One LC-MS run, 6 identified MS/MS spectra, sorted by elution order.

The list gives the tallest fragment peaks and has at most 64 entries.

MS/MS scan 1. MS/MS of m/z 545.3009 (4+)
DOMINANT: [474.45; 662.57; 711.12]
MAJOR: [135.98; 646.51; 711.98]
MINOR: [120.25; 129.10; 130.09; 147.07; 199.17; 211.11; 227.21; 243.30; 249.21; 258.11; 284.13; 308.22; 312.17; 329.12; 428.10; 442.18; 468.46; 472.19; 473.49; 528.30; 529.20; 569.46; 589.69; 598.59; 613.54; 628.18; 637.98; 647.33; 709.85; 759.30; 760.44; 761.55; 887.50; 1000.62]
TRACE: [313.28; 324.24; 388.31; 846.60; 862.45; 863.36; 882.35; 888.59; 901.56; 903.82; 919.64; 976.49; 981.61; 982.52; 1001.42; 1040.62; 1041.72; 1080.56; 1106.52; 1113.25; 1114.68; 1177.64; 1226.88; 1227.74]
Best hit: [Gln->pyro-Glu]-QEAVSM[Oxidation]IPPLLLNVRPHHK
Confidence in the match: 0.99
Other contenders: none
Chemical formula: C98H160N28O26S; Calculated mass: 2177.1779 Da; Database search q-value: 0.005; Species: Homo sapiens; Observed mass: 2177.174 Da
Fragment annotation: 129.10: y1-H2O; 130.09: y1-NH3; 147.07: y1; 211.11: y3++; 284.13: y2; 312.17: b3; 442.18: y11+++; 474.45: y12+++; 628.18: b6-NH3; 646.51: b12++; 662.57: y11++; 711.12: y12++; 887.50: y7; 888.59: y7 isotope; 1000.62: y8; 1001.42: y8 isotope; 1226.88: y10

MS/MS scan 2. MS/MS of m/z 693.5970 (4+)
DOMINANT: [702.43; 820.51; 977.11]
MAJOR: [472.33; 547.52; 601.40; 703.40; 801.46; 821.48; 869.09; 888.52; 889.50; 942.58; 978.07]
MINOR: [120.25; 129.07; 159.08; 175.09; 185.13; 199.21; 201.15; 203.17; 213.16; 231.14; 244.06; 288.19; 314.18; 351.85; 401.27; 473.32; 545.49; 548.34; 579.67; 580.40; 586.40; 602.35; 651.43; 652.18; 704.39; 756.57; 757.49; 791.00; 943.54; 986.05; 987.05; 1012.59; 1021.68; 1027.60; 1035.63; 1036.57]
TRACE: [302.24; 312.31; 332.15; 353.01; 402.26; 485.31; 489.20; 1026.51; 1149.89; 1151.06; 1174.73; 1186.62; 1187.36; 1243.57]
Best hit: KGYFEDRRPSANCDPFSVTEALIR
Confidence in the match: 0.90
Other contenders: none
Species: Homo sapiens; Observed mass: 2770.359 Da
Fragment annotation: 120.25: imm(F); 175.09: y1; 201.15: y3++; 288.19: y2; 332.15: b3-NH3; 351.85: y6++; 401.27: y3; 402.26: y3 isotope; 472.33: y4; 473.32: y4 isotope; 547.52: b14+++; 579.67: b15+++; 601.40: y5; 602.35: y5 isotope; 702.43: y6; 703.40: y6 isotope; 801.46: y7; 820.51: b14++; 869.09: b15++; 888.52: y8; 889.50: y8 isotope; 942.58: b16++; 977.11: b17-H2O++; 986.05: b17++; 1026.51: b18-H2O++; 1035.63: y9

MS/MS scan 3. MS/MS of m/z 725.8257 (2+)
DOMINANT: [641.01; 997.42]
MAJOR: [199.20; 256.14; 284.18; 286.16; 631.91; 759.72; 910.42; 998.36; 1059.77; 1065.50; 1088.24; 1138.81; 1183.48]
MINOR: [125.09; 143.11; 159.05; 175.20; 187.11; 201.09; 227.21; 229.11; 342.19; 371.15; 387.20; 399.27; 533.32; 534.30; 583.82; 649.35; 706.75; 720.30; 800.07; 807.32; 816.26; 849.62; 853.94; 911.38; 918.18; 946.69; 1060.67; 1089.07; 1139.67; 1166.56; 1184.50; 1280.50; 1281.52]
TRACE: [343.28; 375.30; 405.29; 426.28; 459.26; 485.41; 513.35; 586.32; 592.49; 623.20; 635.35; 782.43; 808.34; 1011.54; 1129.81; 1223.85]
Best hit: GLPWSCSADEVMR
Confidence in the match: 0.90
Other contenders: none
Species: Homo sapiens; Observed mass: 1449.637 Da
Fragment annotation: 143.11: a2; 159.05: imm(W); 175.20: y1; 387.20: y3-H2O; 405.29: y3; 426.28: a4; 513.35: a5; 592.49: y10++; 631.91: y11-H2O++; 641.01: y11++; 649.35: y5; 720.30: y6; 807.32: y7; 808.34: y7 isotope; 910.42: y8; 911.38: y8 isotope; 997.42: y9; 998.36: y9 isotope; 1166.56: y10-NH3; 1183.48: y10; 1184.50: y10 isotope; 1280.50: y11; 1281.52: y11 isotope

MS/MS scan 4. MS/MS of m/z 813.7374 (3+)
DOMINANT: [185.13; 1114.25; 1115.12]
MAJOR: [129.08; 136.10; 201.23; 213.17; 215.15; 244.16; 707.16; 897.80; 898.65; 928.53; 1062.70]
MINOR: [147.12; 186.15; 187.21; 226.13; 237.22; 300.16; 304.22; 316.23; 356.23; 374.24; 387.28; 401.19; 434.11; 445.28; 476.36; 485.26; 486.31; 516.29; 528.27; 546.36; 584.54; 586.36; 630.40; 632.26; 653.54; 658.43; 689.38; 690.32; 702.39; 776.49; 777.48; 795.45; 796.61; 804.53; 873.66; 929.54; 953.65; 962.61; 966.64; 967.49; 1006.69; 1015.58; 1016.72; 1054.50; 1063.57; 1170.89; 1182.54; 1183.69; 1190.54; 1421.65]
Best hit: VICAEEPYICKDFPETNNILK
Confidence in the match: 0.90
Other contenders: none
Species: Homo sapiens; Observed mass: 2438.190 Da
Fragment annotation: 129.08: y1-H2O; 136.10: imm(Y); 147.12: y1; 185.13: a2; 213.17: b2; 244.16: y4++; 316.23: b3; 356.23: y3-NH3; 387.28: b4; 516.29: b5; 702.39: y6; 897.80: y15++; 928.53: y8; 929.54: y8 isotope; 953.65: y16-H2O++; 962.61: y16++; 1062.70: y18++; 1114.25: y19++; 1170.89: y20++; 1190.54: y10; 1421.65: y12

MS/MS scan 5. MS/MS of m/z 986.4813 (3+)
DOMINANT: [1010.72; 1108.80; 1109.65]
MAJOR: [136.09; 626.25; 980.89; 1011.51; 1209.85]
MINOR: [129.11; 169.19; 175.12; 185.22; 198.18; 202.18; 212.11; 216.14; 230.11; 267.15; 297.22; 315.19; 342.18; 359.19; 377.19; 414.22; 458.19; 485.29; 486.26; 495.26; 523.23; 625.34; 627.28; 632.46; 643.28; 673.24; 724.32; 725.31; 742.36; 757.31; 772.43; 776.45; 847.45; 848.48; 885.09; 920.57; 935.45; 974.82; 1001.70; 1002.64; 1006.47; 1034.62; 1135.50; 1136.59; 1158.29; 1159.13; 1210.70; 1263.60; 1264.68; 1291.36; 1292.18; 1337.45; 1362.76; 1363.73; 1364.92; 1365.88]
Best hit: QTFYCVPVPGESTWVKEAYVNANQAR
Confidence in the match: 0.90
Other contenders: none
Species: Homo sapiens; Observed mass: 2956.422 Da
Fragment annotation: 136.09: imm(Y); 175.12: y1; 202.18: a2; 212.11: b2-H2O; 230.11: b2; 359.19: b3-H2O; 377.19: b3; 523.23: b4-NH3; 625.34: b5-H2O; 626.25: b5-NH3; 627.28: b5-NH3 isotope; 632.46: y11++; 643.28: b5; 673.24: y6; 724.32: b6-H2O; 742.36: b6; 772.43: y7; 935.45: y8; 980.89: prec-H2O+++; 1001.70: y18-H2O++; 1006.47: y9; 1010.72: y18++; 1108.80: y20++; 1135.50: y10; 1136.59: y10 isotope; 1158.29: y21++; 1209.85: y22++; 1263.60: y11; 1264.68: y11 isotope; 1291.36: y23++; 1362.76: y12; 1364.92: y24++

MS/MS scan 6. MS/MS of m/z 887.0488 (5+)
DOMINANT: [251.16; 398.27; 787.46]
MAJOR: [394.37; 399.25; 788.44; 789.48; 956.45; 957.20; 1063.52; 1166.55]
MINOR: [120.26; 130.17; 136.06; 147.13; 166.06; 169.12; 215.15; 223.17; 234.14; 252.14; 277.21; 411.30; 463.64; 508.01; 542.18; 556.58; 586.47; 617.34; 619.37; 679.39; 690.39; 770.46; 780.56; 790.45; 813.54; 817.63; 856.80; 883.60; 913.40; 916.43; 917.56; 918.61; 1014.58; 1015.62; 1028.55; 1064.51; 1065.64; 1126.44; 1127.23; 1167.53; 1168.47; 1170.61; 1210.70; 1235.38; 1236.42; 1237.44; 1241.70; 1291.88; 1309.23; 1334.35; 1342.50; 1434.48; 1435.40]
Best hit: IHFPLATYAPVISAEKAYHEQLSVAEITNACFEPANQMVK
Confidence in the match: 0.90
Other contenders: none
Observed mass: 4430.208 Da
Fragment annotation: 130.17: y1-NH3; 136.06: imm(Y); 147.13: y1; 223.17: a2; 234.14: b2-NH3; 251.16: b2; 394.37: y7++; 398.27: b3; 399.25: b3 isotope; 508.01: b9++; 556.58: b10++; 619.37: y5; 679.39: b6; 690.39: y6; 770.46: y7-NH3; 780.56: b7; 787.46: y7; 788.44: y7 isotope; 856.80: b23+++; 913.40: b25+++; 916.43: y8; 917.56: y8 isotope; 956.45: b26+++; 1014.58: b9; 1015.62: b9 isotope; 1063.52: y9; 1064.51: y9 isotope; 1166.55: y10; 1167.53: y10 isotope; 1210.70: b11

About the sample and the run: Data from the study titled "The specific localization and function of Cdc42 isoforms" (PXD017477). Sample: Homo sapiens. Sample details: strain: HEK; material: cell lysate; extract: GFP-Trap immunoprecipitation, on-bead trypsin/LysC digest; time: 2 days after transfection. Enzyme: trypsin. Instrument: Orbitrap Fusion; fragmentation: HCD. The fragment scans are low resolution (about ±0.5 m/z).